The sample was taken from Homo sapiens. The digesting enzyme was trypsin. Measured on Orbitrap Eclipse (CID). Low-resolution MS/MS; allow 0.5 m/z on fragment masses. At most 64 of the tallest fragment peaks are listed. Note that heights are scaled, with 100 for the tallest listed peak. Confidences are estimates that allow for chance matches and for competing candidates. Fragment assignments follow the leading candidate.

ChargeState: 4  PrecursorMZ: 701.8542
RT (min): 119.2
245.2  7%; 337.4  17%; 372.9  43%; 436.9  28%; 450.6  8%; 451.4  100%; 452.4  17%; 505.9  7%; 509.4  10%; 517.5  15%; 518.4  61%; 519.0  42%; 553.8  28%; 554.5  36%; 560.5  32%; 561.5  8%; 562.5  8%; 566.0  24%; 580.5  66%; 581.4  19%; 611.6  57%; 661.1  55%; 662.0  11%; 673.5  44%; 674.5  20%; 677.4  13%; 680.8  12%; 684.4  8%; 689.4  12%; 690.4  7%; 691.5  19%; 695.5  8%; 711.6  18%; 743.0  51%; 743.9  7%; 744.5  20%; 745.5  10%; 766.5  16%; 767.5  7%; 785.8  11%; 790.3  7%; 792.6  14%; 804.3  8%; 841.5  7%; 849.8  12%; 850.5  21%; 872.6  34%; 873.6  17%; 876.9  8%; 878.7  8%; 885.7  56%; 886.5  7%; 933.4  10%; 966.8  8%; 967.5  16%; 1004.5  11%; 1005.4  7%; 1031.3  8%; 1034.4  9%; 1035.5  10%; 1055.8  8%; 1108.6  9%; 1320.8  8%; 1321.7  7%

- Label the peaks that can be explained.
  451.4 y1 +K(+304.21), 580.5 y2 +E, 695.5 y3 +D, 766.5 y4 +A, 505.9 y6++ +DE, 743.0 y10++, 792.6 y11++ +V, 849.8 y12++ +D, 885.7 y13++ +A, 966.8 y14++ +Y, 1031.3 y15++ +Q, 560.5 b3 +(+304.21)-AAL, 673.5 b4 +L, 337.4 b4++, 744.5 b5 +A, 372.9 b5++, 872.6 b6 +Q, 436.9 b6++, 1035.5 b7 +Y, 518.4 b7++, 553.8 b8++ +A, 611.6 b9++ +D, 1320.8 b10 +V, 661.1 b10++, 711.6 b11++ +T, 1055.8 b17++, 562.5 y2-H2O, 677.4 y3-H2O, 452.4 y1 M+1, 561.5 b3 M+1, 581.4 y2 M+1, 674.5 b4 M+1, 745.5 b5 M+1, 767.5 y4 M+1, 873.6 b6 M+1, 1321.7 b10 M+1

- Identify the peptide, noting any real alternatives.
  (+304.21)-AALLAQYADVTDEEDEADEK(+304.21), near certain

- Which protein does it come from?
  Coiled-coil domain-containing protein 43 (CCDC43, Q96MW1), residues 129 to 148.

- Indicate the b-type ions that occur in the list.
  b3, b4, b5, b6, b7, b8, b9, b10, b11 and b17.